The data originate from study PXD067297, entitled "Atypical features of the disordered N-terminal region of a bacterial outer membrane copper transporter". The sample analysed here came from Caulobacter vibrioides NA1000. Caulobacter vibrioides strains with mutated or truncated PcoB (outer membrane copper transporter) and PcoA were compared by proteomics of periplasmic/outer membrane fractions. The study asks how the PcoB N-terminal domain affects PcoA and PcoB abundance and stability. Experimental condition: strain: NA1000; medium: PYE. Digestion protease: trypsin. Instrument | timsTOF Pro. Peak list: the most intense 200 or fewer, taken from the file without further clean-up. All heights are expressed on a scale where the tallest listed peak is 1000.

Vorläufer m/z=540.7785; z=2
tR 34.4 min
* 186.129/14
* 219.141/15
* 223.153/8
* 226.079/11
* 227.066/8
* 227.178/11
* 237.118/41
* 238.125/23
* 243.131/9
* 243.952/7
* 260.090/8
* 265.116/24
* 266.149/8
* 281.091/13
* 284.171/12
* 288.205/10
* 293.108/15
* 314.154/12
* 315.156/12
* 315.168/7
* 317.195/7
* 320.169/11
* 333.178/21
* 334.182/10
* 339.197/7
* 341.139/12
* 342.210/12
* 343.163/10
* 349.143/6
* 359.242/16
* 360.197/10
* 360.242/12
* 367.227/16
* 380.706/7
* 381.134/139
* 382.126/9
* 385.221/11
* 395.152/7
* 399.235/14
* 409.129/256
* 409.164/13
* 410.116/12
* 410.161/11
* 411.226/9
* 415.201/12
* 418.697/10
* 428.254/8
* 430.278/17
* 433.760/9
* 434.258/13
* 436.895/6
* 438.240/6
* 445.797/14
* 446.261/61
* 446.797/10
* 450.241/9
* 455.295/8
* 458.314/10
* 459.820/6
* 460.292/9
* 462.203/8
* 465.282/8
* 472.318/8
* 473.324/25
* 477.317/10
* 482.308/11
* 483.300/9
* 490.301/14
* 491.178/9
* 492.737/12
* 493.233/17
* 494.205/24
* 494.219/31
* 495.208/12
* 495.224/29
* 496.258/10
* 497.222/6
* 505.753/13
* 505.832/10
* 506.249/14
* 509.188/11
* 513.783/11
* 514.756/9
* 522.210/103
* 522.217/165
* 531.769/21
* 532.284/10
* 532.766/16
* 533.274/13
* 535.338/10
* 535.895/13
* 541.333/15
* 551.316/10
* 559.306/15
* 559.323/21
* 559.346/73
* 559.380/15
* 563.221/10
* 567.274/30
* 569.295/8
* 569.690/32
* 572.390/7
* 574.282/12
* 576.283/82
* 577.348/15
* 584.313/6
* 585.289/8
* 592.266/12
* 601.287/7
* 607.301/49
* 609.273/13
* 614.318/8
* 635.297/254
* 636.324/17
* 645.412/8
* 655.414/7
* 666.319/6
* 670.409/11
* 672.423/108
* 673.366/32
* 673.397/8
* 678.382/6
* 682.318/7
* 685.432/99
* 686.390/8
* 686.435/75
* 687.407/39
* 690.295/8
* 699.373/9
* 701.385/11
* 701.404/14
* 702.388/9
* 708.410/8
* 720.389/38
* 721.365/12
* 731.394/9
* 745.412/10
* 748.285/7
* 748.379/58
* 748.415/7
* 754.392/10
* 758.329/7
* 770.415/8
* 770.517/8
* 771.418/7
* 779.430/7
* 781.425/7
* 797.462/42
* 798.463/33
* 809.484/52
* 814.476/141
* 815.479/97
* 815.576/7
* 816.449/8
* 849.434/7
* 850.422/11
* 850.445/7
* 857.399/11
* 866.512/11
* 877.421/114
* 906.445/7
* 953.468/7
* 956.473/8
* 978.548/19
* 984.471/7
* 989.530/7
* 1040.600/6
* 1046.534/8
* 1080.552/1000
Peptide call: C(+39.99)AGHLLLEGK
Match confidence: moderate
Peak identities: 1080.552 [precursor+], 409.129 [b4+], 635.297 [b6+], 381.134 [a4+], 877.421 [b8+], 672.423 [y6+], 522.210 [b5+], 559.346 [y5+], 446.261 [y4+], 748.379 [b7+], 809.484 [y7+], 607.301 [a6+], 720.389 [a7+], 494.219 [a5+], 531.769 [precursor-H2O++], 333.178 [y3+], 866.512 [y8+], 334.182 [y3+ M+1], 477.317 [internal HLLL], 433.760 [y8++], 428.254 [y4-H2O+], 850.445 [a8+ M+1], 315.168 [y3-H2O+], 849.434 [a8+]